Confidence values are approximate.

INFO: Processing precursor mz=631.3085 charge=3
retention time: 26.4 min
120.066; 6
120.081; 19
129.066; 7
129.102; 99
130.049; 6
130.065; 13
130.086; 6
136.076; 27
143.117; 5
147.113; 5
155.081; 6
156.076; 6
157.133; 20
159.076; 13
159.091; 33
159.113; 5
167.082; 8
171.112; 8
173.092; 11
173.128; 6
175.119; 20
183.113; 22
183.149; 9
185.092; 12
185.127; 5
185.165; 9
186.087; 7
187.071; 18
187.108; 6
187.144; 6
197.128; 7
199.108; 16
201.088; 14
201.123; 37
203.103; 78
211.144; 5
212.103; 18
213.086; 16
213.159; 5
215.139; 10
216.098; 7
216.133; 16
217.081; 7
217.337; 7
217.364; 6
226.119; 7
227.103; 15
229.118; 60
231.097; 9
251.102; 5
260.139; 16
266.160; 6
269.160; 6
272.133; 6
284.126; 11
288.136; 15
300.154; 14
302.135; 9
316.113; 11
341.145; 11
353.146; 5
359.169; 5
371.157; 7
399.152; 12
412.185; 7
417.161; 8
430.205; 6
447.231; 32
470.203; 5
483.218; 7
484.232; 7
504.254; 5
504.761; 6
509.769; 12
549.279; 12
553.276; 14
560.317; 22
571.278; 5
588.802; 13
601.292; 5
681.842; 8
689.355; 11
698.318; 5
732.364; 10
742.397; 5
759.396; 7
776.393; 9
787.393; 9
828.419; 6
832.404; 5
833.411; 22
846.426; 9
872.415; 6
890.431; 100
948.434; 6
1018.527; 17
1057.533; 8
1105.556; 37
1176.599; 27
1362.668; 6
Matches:
  IDAETWASKGGSEIGTNR (99%)
Theoretical neutral mass: 1890.9072 Da
Cleavages seen: 14 of 17
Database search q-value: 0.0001
Observed mass: 1890.904 Da
Termini: one end was not made by the enzyme
Identified fragments:
890.431 → y9
229.118 → b2
201.123 → a2
1105.556 → y11
159.091 → imm. W
447.231 → y4
1176.599 → y12
833.411 → y8
560.317 → y5
175.119 → y1
1018.527 → y10
553.276 → y11++
300.154 → b3
588.802 → y12++
509.769 → y10++
689.355 → y6
316.113 → internal DAE
284.126 → internal AET-H2O
732.364 → y14++
302.135 → internal AET
776.393 → y7
681.842 → y13++
417.161 → internal DAET
1362.668 → y13
272.133 → y2-NH3
430.205 → y4-NH3
872.415 → y9-H2O
359.169 → internal TWA
698.318 → b6-H2O
832.404 → y16++

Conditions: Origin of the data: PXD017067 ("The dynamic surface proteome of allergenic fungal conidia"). Recorded for this sample: organism: Alternaria alternata; material: resting conidia. Proteins were subjected to digestion with trypsin. The instrument was Q Exactive.